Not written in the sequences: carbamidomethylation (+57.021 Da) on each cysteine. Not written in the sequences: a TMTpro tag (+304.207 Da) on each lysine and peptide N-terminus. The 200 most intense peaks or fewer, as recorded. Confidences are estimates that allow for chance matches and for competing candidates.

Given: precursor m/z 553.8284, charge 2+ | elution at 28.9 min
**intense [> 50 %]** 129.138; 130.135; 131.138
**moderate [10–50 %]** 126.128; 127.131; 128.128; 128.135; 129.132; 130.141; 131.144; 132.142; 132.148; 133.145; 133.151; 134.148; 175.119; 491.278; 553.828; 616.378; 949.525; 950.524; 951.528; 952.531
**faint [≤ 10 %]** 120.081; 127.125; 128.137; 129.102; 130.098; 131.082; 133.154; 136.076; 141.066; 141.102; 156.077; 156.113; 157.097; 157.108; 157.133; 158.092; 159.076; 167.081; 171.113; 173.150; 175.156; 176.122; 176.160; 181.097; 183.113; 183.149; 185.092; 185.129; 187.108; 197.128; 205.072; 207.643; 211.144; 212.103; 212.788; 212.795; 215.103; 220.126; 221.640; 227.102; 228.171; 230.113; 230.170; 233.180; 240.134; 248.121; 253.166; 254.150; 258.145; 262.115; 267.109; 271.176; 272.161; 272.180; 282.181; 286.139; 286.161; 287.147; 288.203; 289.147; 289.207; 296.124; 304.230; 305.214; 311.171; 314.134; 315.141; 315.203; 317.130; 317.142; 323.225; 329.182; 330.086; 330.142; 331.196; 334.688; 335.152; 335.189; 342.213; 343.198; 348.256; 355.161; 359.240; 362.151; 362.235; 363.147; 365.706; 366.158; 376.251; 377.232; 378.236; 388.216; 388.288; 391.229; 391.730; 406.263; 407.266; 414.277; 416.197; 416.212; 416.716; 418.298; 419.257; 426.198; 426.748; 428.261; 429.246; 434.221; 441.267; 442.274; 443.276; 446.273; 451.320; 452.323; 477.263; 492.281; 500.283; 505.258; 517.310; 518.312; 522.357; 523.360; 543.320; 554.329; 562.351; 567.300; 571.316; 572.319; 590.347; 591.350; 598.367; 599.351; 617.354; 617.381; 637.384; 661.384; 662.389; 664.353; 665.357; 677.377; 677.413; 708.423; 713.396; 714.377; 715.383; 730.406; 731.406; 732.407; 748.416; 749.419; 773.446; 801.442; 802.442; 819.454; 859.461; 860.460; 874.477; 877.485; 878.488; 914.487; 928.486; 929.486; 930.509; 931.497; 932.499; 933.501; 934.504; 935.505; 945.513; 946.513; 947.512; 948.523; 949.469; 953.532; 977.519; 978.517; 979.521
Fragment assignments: 175.119 y1+, 288.203 y2+, 359.240 y3+, 446.273 y4+, 517.310 y5+, 616.378 y6+, 376.251 b1+, 491.278 b2+, 590.347 b3+, 661.384 b4+, 748.416 b5+, 819.454 b6+, 157.108 y1-H2O+, 158.092 y1-NH3+, 271.176 y2-NH3+, 342.213 y3-NH3+, 428.261 y4-H2O+, 429.246 y4-NH3+, 500.283 y5-NH3+, 598.367 y6-H2O+, 599.351 y6-NH3+, 713.396 y7-H2O+, 714.377 y7-NH3+, 730.406 b5-H2O+, 801.442 b6-H2O+, 348.256 a1+, 562.351 a3+, 553.828 parent++, 131.082 int AS-CO, 141.066 int AS-H2O, 157.133 int AL-CO, 159.076 int AS, 171.113 int VA, 185.129 int AL, 187.108 int DV-CO, 212.103 int ASA-H2O, 215.103 int DV, 230.113 int ASA, 240.134 int VAS-H2O, 254.150 int SAL-H2O, 258.145 int VAS, 272.161 int SAL, 286.139 int DVA, 329.182 int VASA, 343.198 int ASAL, 305.214 cleaved tag, 126.128 reporter ion, 127.125 reporter ion, 127.131 reporter ion, 128.128 reporter ion, 128.135 reporter ion, 128.137 reporter ion, 129.132 reporter ion, 129.138 reporter ion, 130.135 reporter ion, 130.141 reporter ion, 131.138 reporter ion, 131.144 reporter ion, 132.142 reporter ion, 132.148 reporter ion, 133.145 reporter ion, 133.151 reporter ion, 133.154 reporter ion, 134.148 reporter ion, 176.122 y1+ isotope, 272.180 y2-NH3+ isotope, 289.207 y2+ isotope, 492.281 b2+ isotope, 518.312 y5+ isotope, 554.329 parent++ isotope, 591.350 b3+ isotope, 617.381 y6+ isotope, 662.389 b4+ isotope, 715.383 y7-NH3+ isotope, 731.406 b5-H2O+ isotope, 732.407 b5-H2O+ 2nd isotope, 749.419 b5+ isotope, 802.442 b6-H2O+ isotope
Peptide matches:
- ADVASALR (99%)
Modifications: only the fixed ones
Molecular formula: C41[13C]7H84N12[15N]2O15
Precursor error: +0.6 ppm
Share of listed intensity explained: 74%

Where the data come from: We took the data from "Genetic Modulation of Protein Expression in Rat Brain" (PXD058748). Origin (species): Rattus norvegicus. Recorded for this sample: material: whole brain. Protease used: trypsin. Mass spectrometer: Orbitrap Fusion. Fragmentation method: HCD.